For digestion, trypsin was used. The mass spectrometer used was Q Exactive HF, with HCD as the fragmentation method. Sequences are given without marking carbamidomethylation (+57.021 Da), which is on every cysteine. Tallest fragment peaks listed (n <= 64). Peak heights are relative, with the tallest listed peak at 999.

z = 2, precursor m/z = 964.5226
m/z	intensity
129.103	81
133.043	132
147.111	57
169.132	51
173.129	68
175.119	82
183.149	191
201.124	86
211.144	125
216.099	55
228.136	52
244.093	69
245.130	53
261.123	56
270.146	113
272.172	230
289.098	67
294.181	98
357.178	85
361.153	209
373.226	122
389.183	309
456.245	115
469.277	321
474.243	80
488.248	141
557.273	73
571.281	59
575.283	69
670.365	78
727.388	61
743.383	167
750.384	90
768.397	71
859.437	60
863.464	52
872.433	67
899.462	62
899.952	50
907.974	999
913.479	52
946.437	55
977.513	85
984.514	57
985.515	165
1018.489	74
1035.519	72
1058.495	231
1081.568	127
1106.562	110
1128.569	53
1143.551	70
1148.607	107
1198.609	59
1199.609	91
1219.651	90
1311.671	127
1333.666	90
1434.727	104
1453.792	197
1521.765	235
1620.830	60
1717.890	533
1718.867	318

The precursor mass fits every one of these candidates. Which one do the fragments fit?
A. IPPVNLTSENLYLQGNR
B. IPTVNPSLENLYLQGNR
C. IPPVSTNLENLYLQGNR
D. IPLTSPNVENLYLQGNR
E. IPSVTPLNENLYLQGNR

The answer is IPPVSTNLENLYLQGNR, option C.

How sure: 90%
Peak labels: y16++ = 907.974, y15 = 1717.890, y13 = 1521.765, a2 = 183.149, b2 = 211.144, y9 = 1106.562, y12 = 1434.727, int. PPV = 294.181, y10 = 1219.651, y11 = 1333.666, y6 = 750.384, y8 = 977.513, int. NLE = 357.178, y1 = 175.119, y4 = 474.243, y16-NH3++ = 899.462, y14 = 1620.830, y15++ = 859.437, y7 = 863.464